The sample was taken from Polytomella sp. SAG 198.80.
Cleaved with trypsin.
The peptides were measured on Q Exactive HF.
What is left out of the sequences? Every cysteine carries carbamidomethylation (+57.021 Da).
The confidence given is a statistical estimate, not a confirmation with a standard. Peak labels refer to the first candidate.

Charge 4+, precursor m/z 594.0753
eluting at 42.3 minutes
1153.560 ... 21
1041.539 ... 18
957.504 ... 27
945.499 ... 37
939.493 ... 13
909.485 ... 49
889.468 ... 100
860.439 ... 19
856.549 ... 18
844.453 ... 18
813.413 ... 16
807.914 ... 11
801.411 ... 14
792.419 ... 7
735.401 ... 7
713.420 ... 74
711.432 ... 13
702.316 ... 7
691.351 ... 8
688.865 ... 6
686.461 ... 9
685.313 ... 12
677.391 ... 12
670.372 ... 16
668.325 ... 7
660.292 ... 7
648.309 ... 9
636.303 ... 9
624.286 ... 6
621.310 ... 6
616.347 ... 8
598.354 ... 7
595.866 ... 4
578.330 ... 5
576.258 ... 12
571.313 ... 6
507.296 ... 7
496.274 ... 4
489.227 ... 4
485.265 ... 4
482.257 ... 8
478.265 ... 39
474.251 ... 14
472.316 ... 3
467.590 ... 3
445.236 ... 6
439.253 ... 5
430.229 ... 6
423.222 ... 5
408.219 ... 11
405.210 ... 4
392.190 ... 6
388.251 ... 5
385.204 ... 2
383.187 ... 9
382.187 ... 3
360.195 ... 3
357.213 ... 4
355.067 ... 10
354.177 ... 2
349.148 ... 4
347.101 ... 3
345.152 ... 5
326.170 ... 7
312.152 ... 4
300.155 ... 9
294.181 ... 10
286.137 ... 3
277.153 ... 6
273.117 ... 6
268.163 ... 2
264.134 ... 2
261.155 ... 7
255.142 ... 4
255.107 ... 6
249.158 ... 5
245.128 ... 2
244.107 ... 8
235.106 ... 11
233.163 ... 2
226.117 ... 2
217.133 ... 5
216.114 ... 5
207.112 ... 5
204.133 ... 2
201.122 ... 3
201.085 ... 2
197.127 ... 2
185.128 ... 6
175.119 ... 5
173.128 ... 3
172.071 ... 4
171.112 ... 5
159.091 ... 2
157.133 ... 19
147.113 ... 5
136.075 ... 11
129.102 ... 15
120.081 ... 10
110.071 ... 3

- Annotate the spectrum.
  147.113: y1 +K, 261.155: y2 +N, 408.219: y3 +F, 507.296: y4 +V, 578.330: y5 +A, 677.391: y6 +V, 792.419: y7 +D, 889.468: y8 +P, 445.236: y8^2, 688.865: y12^2, 909.485: y16^2, 185.128: b2 +AL, 129.102: y1-H2O, 157.133: a2, 255.107: int GNT-H2O, 273.117: int GNT, 286.137: int DVA, 300.155: int VAE, 312.152: int PDV, 357.213: int KEV, 385.204: int DVAV, 482.257: int PDVAV, 120.081: Imm-F

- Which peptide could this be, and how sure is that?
  ALGNTVAELKEVMKPDVAVFNK
Conf.: firm, 99%

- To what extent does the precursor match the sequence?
  Theory gives m/z 594.0766; the error is then -2.2 ppm.